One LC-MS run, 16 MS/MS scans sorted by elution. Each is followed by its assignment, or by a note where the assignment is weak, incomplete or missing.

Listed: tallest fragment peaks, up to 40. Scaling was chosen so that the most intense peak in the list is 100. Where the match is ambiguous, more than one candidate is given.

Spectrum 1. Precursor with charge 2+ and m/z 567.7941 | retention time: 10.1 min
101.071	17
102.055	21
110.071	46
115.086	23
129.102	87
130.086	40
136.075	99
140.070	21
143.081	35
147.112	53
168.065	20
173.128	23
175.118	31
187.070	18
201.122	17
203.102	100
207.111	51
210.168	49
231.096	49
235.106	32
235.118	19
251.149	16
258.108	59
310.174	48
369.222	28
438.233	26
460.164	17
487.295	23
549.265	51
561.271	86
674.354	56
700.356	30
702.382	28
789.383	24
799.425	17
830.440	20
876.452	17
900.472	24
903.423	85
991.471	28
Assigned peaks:
136.075	imm Y
129.102	y1-H2O
147.112	y1
207.111	a2
110.071	imm H
130.086	y1-NH3
235.106	b2
700.356	y6
900.472	y8
102.055	imm E
799.425	y7
Proposed sequence: YATVTHVESK
Confidence in the match: 75%
Other possibilities: -

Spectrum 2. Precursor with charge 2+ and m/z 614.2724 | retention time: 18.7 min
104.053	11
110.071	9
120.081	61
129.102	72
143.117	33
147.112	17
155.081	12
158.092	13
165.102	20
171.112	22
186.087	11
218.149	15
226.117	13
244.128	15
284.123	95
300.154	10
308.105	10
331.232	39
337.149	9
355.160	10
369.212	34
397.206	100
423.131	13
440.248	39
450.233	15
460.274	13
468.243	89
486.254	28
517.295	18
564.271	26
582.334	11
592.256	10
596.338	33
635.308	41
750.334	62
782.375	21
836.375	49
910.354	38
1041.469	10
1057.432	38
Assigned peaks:
750.334	y8
120.081	imm F
635.308	y7
1057.432	y10
143.117	a2
564.271	y6
171.112	b2
158.092	y1-NH3
423.131	int(FC[Carbamidomethyl]D)
Proposed sequence: AVFC[Carbamidomethyl]DAGSSGTR
Confidence in the match: 90%
Other possibilities: -
Bonds covered: 4 of 11
From protein: Ectonucleoside triphosphate diphosphohydrolase 1-like (LOC116307083, A0A6P8J528)

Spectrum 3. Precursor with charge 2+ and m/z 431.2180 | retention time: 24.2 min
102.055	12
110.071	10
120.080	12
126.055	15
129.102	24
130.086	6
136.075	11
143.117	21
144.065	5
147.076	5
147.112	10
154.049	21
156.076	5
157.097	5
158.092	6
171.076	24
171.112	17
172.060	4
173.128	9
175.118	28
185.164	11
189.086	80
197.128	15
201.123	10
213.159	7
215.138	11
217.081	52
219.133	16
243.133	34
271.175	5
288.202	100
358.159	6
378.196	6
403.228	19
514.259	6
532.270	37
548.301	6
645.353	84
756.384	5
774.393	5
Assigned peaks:
288.202	y2
645.353	y5
189.086	a2
217.081	b2
532.270	y4
243.133	int(EL)
175.118	y1
403.228	y3
102.055	imm E
215.138	int(EL-CO)
358.159	int(LED)
514.259	y4-H2O
158.092	y1-NH3
756.384	y6-H2O
271.175	y2-NH3
774.393	y6
Proposed sequence: SELEDLR
Confidence in the match: 99%
Other possibilities: -
Bonds covered: 6 of 6
From protein: Myosin heavy chain, striated muscle-like isoform X1 (LOC116299520, A0A6P8IE54)

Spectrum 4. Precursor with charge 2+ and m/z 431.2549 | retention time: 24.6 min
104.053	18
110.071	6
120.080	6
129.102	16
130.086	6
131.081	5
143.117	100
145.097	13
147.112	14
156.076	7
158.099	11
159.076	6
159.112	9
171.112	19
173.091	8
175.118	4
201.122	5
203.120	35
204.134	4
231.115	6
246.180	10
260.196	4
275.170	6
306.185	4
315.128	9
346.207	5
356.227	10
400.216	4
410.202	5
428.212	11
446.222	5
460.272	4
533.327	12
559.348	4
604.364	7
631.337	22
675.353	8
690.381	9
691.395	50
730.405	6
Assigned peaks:
143.117	a2
691.395	y7
171.112	b2
129.102	y1-H2O
147.112	y1
533.327	y5
246.180	y2
604.364	y6
130.086	y1-NH3
159.076	int(SA)
201.122	int(IS)
131.081	int(SA-CO)
Proposed sequence: GISASSIVK
Confidence in the match: 99%
Other possibilities: -
Bonds covered: 5 of 8
From protein: transketolase (LOC116305455, A0A6P8IW28)

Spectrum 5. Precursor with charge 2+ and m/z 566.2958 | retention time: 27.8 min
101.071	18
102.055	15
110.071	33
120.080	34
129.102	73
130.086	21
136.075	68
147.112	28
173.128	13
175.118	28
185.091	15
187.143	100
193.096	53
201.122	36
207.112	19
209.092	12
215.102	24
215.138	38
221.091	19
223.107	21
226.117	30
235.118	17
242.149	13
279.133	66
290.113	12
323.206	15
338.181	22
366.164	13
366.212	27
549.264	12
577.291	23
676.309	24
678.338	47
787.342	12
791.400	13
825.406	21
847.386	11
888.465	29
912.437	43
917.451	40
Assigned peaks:
187.143	a2
129.102	y1-H2O
917.451	y8
215.138	b2
147.112	y1
676.309	y6
130.086	y1-NH3
101.071	imm Q
102.055	imm E
787.342	y7-NH3
Proposed sequence: TILQADEVDK
Confidence in the match: 65%
Other possibilities: -

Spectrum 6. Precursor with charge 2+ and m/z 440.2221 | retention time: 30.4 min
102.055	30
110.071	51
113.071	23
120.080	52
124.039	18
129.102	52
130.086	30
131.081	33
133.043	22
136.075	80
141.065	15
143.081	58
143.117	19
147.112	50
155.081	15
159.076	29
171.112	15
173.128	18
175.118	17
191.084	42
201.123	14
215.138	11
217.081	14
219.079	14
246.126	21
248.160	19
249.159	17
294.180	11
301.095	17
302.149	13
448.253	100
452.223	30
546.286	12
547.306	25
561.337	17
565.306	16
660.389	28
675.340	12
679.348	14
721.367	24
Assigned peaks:
448.253	y4
120.080	imm F
129.102	y1-H2O
147.112	y1
131.081	a2
130.086	y1-NH3
159.076	b2
721.367	y6
133.043	imm C(cam)
301.095	b3-H2O
561.337	y5
141.065	b2-H2O
302.149	int(PGF)
294.180	y2
Proposed sequence: GTC[Carbamidomethyl]LPGFK
Confidence in the match: 99%
Other possibilities: -
Bonds covered: 5 of 7
From protein: Uncharacterized protein LOC116296722 (LOC116296722, A0A6P8HZ03)

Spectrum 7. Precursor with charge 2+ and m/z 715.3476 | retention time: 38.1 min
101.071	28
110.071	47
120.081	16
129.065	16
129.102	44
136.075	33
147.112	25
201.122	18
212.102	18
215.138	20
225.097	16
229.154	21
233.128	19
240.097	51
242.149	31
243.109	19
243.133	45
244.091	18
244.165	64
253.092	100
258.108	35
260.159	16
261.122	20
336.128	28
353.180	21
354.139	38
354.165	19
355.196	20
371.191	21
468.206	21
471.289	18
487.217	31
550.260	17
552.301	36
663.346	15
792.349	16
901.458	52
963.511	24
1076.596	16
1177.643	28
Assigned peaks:
240.097	b2-H2O
243.133	y2-NH3
258.108	b2
242.149	y2-H2O
101.071	imm Q
468.206	b4-H2O
371.191	b3
353.180	b3-H2O
354.165	b3-NH3
260.159	y2
Proposed sequence: EQLDQATAANQQL
Confidence in the match: 80%
Other possibilities: -

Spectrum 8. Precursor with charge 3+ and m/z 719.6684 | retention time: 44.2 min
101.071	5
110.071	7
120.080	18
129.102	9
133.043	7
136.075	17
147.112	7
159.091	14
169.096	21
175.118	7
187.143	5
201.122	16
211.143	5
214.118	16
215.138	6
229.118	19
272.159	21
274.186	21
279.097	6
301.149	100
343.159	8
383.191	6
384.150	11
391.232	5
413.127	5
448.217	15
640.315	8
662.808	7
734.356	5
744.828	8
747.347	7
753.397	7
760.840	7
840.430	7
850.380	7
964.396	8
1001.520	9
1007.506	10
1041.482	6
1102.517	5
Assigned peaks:
274.186	y2
229.118	b2
120.080	imm F
201.122	a2
159.091	imm W
640.315	y5
175.118	y1
840.430	y7
110.071	imm H
753.397	y6
850.380	b8-H2O
133.043	imm C(cam)
1102.517	y9
Proposed sequence: EVIC[Carbamidomethyl]HASAWDFSINHDVR isolated at M+1
Confidence in the match: 90%
Other possibilities: -
Bonds covered: 7 of 17
From protein: Angiotensin-converting enzyme (LOC116302489, A0A6P8IMP8)

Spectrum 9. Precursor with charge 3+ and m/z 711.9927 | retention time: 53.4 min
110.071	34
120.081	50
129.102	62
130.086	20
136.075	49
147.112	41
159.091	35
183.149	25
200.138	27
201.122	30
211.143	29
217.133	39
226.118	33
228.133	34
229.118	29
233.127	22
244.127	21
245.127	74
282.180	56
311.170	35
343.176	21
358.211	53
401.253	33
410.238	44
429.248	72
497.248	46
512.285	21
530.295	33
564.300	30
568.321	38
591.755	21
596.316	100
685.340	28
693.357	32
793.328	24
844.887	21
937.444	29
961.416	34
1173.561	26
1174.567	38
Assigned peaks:
129.102	y1-H2O
120.081	imm F
136.075	imm Y
147.112	y1
159.091	imm W
961.416	y8
110.071	imm H
1173.561	b10
793.328	y6
233.127	a2
343.176	int(WGV)
130.086	y1-NH3
Proposed sequence: YPWGVVEVENPAHC[Carbamidomethyl]DFSK
Confidence in the match: 60%
Other possibilities: -

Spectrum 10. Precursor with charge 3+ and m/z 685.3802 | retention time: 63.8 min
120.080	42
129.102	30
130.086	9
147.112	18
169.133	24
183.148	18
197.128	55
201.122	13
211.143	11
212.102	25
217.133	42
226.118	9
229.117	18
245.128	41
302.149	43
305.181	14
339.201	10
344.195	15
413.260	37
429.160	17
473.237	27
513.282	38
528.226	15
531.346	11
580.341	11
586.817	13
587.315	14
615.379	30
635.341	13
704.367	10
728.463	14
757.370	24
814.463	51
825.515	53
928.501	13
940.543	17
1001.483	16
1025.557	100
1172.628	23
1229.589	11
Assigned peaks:
825.515	y7
120.080	imm F
413.260	y7++
129.102	y1-H2O
615.379	y5
473.237	int(PFLD)
757.370	b7
147.112	y1
940.543	y8
429.160	int(PSED)
1001.483	b9
344.195	int(VPF)
528.226	int(PSEDV)
728.463	y6
1229.589	b11
580.341	int(PIIQQ)
130.086	y1-NH3
Proposed sequence: TKPSEDVPFLDPIIQQVK
Confidence in the match: 90%
Other possibilities: -
Bonds covered: 7 of 17
From protein: Cytochrome b-c1 complex subunit 7 (LOC116290071, A0A6P8HJP9)

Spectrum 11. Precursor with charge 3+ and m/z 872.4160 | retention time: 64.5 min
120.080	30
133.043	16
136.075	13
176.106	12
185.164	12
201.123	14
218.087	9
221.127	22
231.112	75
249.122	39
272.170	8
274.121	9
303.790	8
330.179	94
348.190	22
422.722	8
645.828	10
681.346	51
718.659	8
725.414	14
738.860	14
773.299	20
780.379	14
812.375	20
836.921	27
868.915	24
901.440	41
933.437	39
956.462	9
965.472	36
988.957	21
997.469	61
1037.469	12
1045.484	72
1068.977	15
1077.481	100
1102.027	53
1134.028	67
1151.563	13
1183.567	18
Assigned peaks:
1077.481	y19++
330.179	y6++
231.112	b2-H2O
1045.484	y19-CH4SO++
1134.028	y20++
997.469	y18++
1102.027	y20-CH4SO++
681.346	y13++
901.440	y17-CH4SO++
249.122	b2
933.437	y17++
965.472	y18-CH4SO++
120.080	imm F
836.921	y16-CH4SO++
868.915	y16++
348.190	b3
221.127	a2
988.957	y18-NH3++
812.375	y15++
1183.567	y21++
133.043	imm C(cam)
1068.977	y19-NH3++
780.379	y15-CH4SO++
738.860	y14++
201.123	int(TV)
1151.563	y21-CH4SO++
645.828	y12++
274.121	int(LC[Carbamidomethyl])
956.462	y9-NH3
272.170	y2
422.722	y8++
Proposed sequence: FTVLC[Carbamidomethyl]QELM[Oxidation]N[Deamidated]AFVAEGQSSGRPR isolated at M+1
Confidence in the match: 80%
Other possibilities: -

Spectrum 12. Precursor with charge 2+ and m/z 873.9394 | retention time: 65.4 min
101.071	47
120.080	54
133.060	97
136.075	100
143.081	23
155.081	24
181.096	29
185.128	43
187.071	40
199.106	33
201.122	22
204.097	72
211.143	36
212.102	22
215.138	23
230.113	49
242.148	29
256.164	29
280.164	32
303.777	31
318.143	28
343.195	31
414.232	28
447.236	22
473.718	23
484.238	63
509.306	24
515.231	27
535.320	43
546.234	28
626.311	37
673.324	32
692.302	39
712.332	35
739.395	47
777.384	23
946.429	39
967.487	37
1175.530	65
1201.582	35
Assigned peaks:
136.075	imm Y
133.060	y1
204.097	y2
484.238	int(PTVGE)
739.395	b8
101.071	imm Q
535.320	b6-H2O
187.071	y2-NH3
692.302	int(PMYATQ)
967.487	b10
1201.582	b12
343.195	int(TQL)
256.164	b3
414.232	int(ATQL)
143.081	b2
Proposed sequence: AALPTVGEPMYATQLAN
Confidence in the match: 90%
Other possibilities: -
Bonds covered: 7 of 16
From protein: Talin-2-like (LOC116304195, A0A6P8IU60)

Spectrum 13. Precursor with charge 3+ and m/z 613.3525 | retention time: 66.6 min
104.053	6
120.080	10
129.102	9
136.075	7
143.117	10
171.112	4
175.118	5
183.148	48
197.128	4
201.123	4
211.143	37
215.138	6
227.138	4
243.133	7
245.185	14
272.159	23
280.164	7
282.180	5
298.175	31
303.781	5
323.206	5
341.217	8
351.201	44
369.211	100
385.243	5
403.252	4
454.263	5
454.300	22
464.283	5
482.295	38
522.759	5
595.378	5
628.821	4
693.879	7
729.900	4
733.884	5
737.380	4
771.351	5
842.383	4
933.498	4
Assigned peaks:
120.080	imm F
143.117	a2
129.102	y1-H2O
693.879	y12++
737.380	y6
171.112	b2
933.498	y8
Proposed sequence: GIPLAPLKDPVDTLFNK
Confidence in the match: 45%
Other possibilities: -

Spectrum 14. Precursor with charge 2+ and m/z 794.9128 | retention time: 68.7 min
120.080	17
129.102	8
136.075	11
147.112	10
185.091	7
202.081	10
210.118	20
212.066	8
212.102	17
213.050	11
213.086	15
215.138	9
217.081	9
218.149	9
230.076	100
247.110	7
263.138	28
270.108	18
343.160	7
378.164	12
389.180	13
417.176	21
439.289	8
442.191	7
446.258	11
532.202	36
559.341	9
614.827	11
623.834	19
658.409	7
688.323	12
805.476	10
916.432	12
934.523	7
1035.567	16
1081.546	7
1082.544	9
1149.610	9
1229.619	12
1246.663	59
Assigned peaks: no ion series assigned
Proposed sequence: no peptide assigned

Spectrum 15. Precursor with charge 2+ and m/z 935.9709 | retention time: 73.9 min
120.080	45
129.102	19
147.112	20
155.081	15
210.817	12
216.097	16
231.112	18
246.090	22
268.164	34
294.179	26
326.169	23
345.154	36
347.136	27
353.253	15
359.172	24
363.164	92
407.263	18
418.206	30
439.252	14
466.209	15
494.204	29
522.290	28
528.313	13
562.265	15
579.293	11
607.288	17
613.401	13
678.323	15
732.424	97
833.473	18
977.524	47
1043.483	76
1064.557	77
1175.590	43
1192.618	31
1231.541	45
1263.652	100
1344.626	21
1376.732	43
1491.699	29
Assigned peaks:
1263.652	y12
732.424	y6
363.164	b3
1064.557	y10
977.524	y9
120.080	imm F
1376.732	y13
1175.590	y11-NH3
345.154	b3-H2O
1192.618	y11
494.204	b4
522.290	y4
347.136	int(TNM)
294.179	y2
359.172	int(NML)
326.169	int(PLD)
246.090	int(NM)
147.112	y1
129.102	y1-H2O
231.112	b2-H2O
407.263	y3
833.473	y7
607.288	b5
216.097	int(TN)
466.209	a4
678.323	b6
439.252	int(PLDL)
579.293	a5
Proposed sequence: FTNMLAQSGSTPLDLFK isolated at M+1
Confidence in the match: 99%
Other possibilities: -
Bonds covered: 12 of 16
From protein: Pre-mRNA-processing factor 40 homolog B-like (LOC116307888, A0A6P8JBK3)

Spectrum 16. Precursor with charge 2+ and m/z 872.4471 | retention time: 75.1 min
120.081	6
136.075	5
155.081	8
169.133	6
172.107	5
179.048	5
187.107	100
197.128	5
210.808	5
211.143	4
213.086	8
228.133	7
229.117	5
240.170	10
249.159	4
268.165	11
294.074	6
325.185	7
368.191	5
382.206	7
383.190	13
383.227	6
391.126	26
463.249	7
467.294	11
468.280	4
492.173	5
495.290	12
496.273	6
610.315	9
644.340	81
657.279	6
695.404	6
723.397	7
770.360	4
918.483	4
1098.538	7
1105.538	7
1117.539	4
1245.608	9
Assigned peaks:
1245.608	y11
1098.538	y10
120.081	imm F
657.279	y6
368.191	b5-H2O
770.360	y7
Proposed sequence: GTIGGIFSQILSGEEHV
Confidence in the match: 85%
Other possibilities: -
Bonds covered: 4 of 16
From protein: Apoptosis inhibitor 5-like (LOC116306819, A0A6P8J5X7)

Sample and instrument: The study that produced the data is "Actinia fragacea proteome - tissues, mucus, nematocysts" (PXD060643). This sample is of Actinia fragacea origin. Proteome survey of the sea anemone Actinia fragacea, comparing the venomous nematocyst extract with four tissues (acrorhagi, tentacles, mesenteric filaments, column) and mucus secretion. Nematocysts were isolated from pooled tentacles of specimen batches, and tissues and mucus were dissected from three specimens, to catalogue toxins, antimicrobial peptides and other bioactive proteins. The sample: extract: SDT buffer protein extract, trypsin digest. The proteins underwent trypsin digestion. Note that the data were acquired on Q Exactive HF with HCD fragmentation.